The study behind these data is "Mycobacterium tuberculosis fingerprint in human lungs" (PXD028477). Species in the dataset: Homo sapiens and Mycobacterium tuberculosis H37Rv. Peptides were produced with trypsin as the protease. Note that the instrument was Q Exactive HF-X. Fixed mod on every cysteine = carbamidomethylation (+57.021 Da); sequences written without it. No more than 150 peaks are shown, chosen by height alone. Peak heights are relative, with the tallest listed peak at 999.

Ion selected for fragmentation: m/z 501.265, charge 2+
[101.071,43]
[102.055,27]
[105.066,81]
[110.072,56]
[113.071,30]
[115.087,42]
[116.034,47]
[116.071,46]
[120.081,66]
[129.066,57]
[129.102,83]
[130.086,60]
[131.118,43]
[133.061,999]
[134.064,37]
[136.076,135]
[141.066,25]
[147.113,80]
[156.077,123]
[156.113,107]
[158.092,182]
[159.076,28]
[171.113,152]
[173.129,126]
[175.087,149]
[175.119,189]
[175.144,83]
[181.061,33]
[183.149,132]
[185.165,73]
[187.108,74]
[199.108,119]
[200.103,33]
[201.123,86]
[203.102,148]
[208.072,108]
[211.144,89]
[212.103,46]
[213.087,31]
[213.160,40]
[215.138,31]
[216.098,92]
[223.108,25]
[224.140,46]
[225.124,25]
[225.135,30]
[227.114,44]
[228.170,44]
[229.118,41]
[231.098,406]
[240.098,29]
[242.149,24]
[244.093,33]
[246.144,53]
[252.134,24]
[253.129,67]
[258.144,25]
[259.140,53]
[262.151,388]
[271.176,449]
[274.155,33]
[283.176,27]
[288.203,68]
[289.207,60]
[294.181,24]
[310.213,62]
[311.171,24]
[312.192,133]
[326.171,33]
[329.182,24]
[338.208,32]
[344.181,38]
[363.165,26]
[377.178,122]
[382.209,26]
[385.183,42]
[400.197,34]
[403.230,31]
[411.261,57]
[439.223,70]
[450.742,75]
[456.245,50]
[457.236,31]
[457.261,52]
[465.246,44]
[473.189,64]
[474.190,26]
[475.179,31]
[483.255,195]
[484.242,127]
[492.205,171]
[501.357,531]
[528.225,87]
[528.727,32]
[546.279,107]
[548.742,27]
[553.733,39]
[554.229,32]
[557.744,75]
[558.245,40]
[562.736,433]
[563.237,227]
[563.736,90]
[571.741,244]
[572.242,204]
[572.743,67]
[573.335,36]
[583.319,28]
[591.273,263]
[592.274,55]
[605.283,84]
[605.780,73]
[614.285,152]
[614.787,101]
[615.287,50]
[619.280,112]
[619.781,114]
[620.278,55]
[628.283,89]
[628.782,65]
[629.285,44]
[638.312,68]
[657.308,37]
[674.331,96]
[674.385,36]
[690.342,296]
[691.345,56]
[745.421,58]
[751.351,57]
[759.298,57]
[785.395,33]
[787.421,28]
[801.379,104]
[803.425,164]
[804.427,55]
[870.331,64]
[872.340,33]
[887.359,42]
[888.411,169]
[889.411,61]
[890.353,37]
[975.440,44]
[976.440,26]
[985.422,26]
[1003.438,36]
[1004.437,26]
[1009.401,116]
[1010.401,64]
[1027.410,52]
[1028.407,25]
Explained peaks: y1 = 175.119, y2 = 262.151, y3 = 377.178, y4 = 492.205, y5 = 591.273, y6 = 690.342, y7 = 803.425, y8²⁺ = 450.742, b2 = 199.108, b3 = 312.192, b4 = 411.261, y1-NH3 = 158.092, y4-NH3 = 475.179, b3-H2O = 294.181, a2 = 171.113, internal PIV = 310.213, y5 13C = 592.274, y6 13C = 691.345, y7 13C = 804.427
Peptide: TPIVVN[Deamidated]DSR, 99%
Modifications: deamidation on N6
Chemical formula: C42H72N12O16
Calculated monoisotopic mass: 1000.5189 Da
Explained intensity: 19%
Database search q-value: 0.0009
Observed mass: 1000.515 Da